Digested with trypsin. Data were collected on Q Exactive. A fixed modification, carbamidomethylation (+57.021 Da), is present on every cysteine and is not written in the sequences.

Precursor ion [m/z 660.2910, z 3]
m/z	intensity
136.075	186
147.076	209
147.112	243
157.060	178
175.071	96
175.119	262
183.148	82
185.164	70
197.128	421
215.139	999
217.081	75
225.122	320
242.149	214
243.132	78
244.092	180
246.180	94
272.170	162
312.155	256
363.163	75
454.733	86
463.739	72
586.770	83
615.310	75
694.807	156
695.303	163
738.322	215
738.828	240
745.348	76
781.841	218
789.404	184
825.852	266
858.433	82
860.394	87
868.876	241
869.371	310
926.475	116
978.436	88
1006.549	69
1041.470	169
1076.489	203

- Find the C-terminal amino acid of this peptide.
  Lysine [K].

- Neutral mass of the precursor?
  It is 1977.851 Da, since (m/z − 1.00728) × 3 gives that value.

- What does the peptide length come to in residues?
  18 residues in total.

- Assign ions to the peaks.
  147.076 is SS-CO internal, 147.112 is y1, 157.060 is SS-H2O internal, 175.071 is SS internal, 215.139 is a2, 217.081 is SE internal, 225.122 is b2-H2O, 243.132 is b2, 246.180 is y2, 312.155 is b3-H2O, 454.733 is y8-H2O^2, 463.739 is y8^2, 586.770 is y10^2, 694.807 is y12^2, 695.303 is y12^2+i, 738.322 is y13^2, 738.828 is y13^2+i, 781.841 is y14^2, 789.404 is y7, 868.876 is y16^2, 869.371 is y16^2+i, 926.475 is y8

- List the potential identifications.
  ELSSSSSEMDHTEANQVK (99%)

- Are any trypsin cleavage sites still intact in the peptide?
  Count: 0.

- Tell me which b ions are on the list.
  b2.

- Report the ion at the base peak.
  You are looking at a2 at m/z 215.139, which corresponds to the first 2 residues (EL), charge 1+, minus CO.

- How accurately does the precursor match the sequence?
  Calculation gives m/z 660.2935, hence an error of -3.7 ppm.